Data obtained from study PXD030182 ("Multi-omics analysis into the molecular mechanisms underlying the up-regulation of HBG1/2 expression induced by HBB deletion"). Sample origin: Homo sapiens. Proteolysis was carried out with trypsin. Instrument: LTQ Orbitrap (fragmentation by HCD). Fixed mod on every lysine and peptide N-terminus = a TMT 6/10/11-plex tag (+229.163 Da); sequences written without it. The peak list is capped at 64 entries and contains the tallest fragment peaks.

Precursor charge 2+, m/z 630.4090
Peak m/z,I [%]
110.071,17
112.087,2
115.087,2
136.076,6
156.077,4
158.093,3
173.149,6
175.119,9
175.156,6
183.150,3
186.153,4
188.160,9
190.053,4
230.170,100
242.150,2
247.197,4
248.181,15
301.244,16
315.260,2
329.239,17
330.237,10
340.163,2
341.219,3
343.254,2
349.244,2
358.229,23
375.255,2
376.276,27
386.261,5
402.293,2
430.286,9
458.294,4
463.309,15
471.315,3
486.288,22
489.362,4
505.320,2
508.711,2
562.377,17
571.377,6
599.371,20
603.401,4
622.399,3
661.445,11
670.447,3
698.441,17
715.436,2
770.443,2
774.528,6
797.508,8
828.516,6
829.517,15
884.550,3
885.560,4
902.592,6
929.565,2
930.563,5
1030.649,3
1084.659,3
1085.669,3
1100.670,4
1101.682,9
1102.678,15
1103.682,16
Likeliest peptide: QQLVVSK
ID confidence: almost certain, 99%
Intensity explained: 54%
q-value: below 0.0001
Observed mass: 1258.803 Da
Order not fixed by the main ion series: none
Labelled peaks:
230.17 intact tag
376.28 y1
358.23 b1
486.29 b2
599.37 b3
562.38 y3
698.44 b4
463.31 y2
661.45 y4
330.24 a1
797.51 b5
774.53 y5
571.38 a3
902.59 y6
885.56 y6-NH3
458.29 a2
884.55 b6
341.22 QLV internal
670.45 a4